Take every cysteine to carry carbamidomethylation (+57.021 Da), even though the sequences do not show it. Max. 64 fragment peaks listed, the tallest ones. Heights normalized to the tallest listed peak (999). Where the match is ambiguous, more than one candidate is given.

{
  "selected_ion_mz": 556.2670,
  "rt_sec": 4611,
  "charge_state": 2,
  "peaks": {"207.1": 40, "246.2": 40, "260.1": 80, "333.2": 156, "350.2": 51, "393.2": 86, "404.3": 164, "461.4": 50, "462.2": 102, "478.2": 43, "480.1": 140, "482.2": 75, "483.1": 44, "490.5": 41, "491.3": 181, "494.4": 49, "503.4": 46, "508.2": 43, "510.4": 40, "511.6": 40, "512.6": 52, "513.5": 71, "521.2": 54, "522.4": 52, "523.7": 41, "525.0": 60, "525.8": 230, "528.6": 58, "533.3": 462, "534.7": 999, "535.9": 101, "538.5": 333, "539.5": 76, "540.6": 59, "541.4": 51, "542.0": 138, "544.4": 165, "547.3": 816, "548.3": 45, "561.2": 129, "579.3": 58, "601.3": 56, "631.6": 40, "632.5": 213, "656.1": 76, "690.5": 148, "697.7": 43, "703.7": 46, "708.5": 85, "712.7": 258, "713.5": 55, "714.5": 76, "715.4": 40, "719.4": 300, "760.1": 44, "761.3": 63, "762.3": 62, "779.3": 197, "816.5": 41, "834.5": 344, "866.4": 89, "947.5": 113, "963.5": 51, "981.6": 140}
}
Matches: {"[+43.0058]-SFDSVEASVK": "90%"}
Calculated mass: 1110.5193 Da | Intensity explained: 49% | Protein match: Putative carbonic anhydrase YtiB (ytiB, O34872) | Order taken from the database: V9-K10
Peak assignments: 547.3 (precursor-H2O(2+)) | 533.3 (y5) | 834.5 (y8) | 719.4 (y7) | 632.5 (y6) | 779.3 (b7) | 491.3 (y9(2+)) | 404.3 (y4) | 333.2 (y3) | 981.6 (y9) | 480.1 (b4) | 561.2 (b5-H2O) | 947.5 (b9-H2O) | 462.2 (b4-H2O) | 866.4 (b8) | 393.2 (b3) | 260.1 (b2-H2O) | 761.3 (b7-H2O) | 579.3 (b5) | 963.5 (y9-H2O) | 816.5 (y8-H2O) | 246.2 (y2)

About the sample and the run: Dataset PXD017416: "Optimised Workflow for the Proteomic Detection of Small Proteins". Origin (species): Bacillus subtilis subsp. subtilis str. 168. Experimental condition: strain: 168 trp+; material: cells; extract: Lys-C digest; method: LTQ Orbitrap Elite, CID. Fragmentation mode: CID. Low-resolution MS/MS; allow 0.5 m/z on fragment masses.